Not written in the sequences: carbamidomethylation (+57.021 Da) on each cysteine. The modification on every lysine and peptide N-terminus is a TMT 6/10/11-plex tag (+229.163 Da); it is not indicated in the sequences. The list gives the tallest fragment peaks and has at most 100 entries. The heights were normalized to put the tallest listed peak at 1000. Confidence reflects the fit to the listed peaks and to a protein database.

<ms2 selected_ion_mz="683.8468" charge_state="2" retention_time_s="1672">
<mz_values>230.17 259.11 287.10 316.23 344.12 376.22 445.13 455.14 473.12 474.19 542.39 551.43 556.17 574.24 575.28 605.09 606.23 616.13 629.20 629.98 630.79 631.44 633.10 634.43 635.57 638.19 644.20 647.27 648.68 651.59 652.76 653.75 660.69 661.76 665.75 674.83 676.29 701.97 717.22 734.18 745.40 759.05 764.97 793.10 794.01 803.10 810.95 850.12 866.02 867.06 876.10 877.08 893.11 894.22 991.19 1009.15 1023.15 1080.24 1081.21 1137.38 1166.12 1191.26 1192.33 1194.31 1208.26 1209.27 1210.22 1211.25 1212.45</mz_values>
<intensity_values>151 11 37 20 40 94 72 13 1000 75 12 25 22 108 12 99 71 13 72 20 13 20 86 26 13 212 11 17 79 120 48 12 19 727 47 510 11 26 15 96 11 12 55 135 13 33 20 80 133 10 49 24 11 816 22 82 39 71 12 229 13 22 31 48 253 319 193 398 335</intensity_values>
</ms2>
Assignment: GGECCTPK, 0.99
Modifications: only the fixed ones | Intensity explained: 44% | Backbone bonds with an ion: 5 of 7 | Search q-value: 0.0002 | From protein: E3 ubiquitin-protein ligase RNF25 (Rnf25, Q9QZR0) | Organism: Mus musculus | Order not shown by the fragments: E3-C4, T6-P7
Ions assigned: b1 = 287.10; b2 = 344.12; y1 = 376.22; a3 = 445.13; y2 or b3 = 473.12; y3-H2O = 556.17; y3 = 574.24; y3 isotope = 575.28; a4 = 605.09; b4 = 633.10; precursor-H2O^2+ = 674.83; y4 = 734.18; b5 = 793.10; b5 isotope = 794.01; b6-H2O = 876.10; b6-H2O isotope = 877.08; y5 or b6 = 894.22; b7 = 991.19; y7 = 1080.24; y7 isotope = 1081.21

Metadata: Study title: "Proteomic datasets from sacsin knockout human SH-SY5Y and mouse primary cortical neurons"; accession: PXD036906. Sample species: Mus musculus. Digestion enzyme: trypsin. For these spectra the fragmentation method was CID. Fragments were measured at unit resolution, so match them within 0.5 m/z.